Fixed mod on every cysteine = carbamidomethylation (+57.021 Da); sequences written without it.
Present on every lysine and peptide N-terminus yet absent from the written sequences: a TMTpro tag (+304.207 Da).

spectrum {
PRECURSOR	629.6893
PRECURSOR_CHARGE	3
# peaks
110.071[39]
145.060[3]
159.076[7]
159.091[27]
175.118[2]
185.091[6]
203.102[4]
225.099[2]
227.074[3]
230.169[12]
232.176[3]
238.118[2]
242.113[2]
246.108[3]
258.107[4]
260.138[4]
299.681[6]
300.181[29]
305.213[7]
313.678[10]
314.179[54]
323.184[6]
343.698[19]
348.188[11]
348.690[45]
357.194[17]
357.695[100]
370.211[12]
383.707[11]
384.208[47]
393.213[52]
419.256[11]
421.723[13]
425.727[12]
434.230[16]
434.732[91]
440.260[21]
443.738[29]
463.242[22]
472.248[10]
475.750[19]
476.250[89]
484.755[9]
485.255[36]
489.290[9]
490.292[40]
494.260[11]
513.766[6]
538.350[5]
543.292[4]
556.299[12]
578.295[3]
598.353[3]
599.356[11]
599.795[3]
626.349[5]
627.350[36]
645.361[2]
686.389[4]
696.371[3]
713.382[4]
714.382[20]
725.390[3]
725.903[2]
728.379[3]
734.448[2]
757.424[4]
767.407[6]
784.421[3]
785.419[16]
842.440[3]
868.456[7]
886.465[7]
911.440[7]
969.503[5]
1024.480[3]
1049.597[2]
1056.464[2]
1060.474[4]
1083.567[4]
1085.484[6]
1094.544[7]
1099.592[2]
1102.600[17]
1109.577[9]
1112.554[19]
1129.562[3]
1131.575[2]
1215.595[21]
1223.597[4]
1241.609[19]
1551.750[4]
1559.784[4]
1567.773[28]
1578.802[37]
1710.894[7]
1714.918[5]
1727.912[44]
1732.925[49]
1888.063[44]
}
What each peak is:
  175.118 y1
  476.250 y7^2+
  419.256 b1
  490.292 b2
  627.350 b3
  314.179 b3^2+
  725.903 y12-H2O^2+
  599.356 a3
  110.071 imm(H)
  159.091 imm(W)
  305.213 intact tag
First choice: NAHVPLWNYTVLR
Reliability: 0.65
Neutral mass: 1886.046 Da

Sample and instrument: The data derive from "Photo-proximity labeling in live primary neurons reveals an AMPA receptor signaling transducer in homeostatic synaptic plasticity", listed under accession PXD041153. This one is from Rattus norvegicus. Sample details: material: primary neurons. Digestion protease: trypsin. Tandem mass spectra were obtained on Orbitrap Exploris 480. These are deconvoluted peaks, so an ion of higher charge, the precursor included, can appear at its 1+ m/z.